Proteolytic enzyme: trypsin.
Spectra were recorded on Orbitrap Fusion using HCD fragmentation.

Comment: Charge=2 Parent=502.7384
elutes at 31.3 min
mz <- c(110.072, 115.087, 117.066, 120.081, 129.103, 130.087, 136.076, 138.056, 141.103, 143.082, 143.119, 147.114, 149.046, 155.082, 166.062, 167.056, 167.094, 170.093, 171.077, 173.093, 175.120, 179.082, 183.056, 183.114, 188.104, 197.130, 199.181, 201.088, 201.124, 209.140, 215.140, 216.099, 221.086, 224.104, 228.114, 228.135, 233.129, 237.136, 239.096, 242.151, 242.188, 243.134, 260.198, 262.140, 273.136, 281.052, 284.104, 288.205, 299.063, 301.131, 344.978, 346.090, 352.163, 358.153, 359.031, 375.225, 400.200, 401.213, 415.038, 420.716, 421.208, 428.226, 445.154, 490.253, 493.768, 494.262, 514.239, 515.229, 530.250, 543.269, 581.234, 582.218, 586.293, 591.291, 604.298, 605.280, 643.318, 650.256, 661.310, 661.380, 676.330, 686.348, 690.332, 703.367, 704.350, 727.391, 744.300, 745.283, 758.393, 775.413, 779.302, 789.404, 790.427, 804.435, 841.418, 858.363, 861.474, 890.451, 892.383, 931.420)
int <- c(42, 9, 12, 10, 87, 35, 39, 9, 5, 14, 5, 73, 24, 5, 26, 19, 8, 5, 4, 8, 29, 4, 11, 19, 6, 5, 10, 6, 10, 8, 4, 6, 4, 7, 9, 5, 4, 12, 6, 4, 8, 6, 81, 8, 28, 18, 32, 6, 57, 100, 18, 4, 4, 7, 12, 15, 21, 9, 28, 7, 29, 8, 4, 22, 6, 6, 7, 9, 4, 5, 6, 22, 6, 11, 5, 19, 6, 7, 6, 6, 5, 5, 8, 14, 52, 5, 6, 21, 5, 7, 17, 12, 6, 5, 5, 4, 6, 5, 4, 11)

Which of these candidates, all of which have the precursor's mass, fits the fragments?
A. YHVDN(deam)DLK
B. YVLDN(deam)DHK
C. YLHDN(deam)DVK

A, i.e. YHVDN(deam)DLK. Tally of matched b and y ions: 12 for A, 4 for B and 4 for C.

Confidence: 0.99
Fragment assignments: y1+ +K (147.114) | y2+ +L (260.198) | y3+ +D (375.225) | y4+ +N(deam) (490.253) | y5+ +D (605.280) | y6+ +V (704.350) | y7++ +H (421.208) | b2+ +YH (301.131) | b3+ +V (400.200) | b4+ +D (515.229) | b6+ +N(deam)D (745.283) | b7+ +L (858.363) | y1-H2O+ (129.103) | y1-NH3+ (130.087) | y2-H2O+ (242.188) | a2+ (273.136) | internal HV-CO (209.140) | internal HV (237.136) | internal DN(deam)D (346.090) | internal HVD (352.163) | imm. H (110.072) | imm. Y (136.076)